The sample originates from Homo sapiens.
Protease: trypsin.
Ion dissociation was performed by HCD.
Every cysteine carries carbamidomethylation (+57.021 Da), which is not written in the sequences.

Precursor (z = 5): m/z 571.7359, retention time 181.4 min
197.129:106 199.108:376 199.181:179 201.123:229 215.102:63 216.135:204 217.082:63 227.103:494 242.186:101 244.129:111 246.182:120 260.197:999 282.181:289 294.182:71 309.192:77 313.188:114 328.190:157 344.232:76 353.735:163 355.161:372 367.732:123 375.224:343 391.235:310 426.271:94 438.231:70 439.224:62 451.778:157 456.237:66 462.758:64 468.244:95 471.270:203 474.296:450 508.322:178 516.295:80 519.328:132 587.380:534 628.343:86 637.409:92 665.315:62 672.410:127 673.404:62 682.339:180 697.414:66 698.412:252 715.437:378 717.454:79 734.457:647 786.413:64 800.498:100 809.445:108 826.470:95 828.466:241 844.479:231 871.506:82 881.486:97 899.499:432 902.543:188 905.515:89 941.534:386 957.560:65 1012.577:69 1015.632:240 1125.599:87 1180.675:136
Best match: SKKPPPVPALPSKLPTFGAPEQLVDLK
ID confidence: very high, 99%
Calculated mass: 2853.6368 Da
Explained intensity: 75%
Bond coverage: 14 of 26
From protein: E3 ubiquitin/ISG15 ligase TRIM25 (TRIM25, Q14258)
Species: Homo sapiens
Neutral mass: 2853.643 Da
Order not shown by the fragments: S1-K2, P4-V7, P8-A9, P11-S12, K13-G18, L26-K27
Labelled peaks: 260.197 -> y2 | 734.457 -> b7 | 587.380 -> y5 | 227.103 -> internal-PE | 474.296 -> y4 | 941.534 -> y8 | 715.437 -> y6 | 199.108 -> b2-NH3 | 355.161 -> internal-PEQ | 375.224 -> y3 | 391.235 -> internal-PPPV | 282.181 -> internal-PAL | 698.412 -> y6-NH3 | 828.466 -> y15++ | 1015.632 -> b10 | 844.479 -> y7 | 216.135 -> b2 | 471.270 -> y8++ | 902.543 -> b9 | 682.339 -> internal-PEQLVD | 508.322 -> b10++ | 328.190 -> internal-LVD | 451.778 -> b9++ | 367.732 -> b7++ | 313.188 -> internal-PSK | 197.129 -> internal-PV | 242.186 -> y2-H2O | 826.470 -> y7-H2O | 468.244 -> internal-PEQL | 426.271 -> internal-LPSK | 309.192 -> b6-H2O++ | 344.232 -> b3 | 294.182 -> internal-PPV | 1012.577 -> y9 | 957.560 -> b19++ | 462.758 -> y8-NH3++ | 215.102 -> internal-VD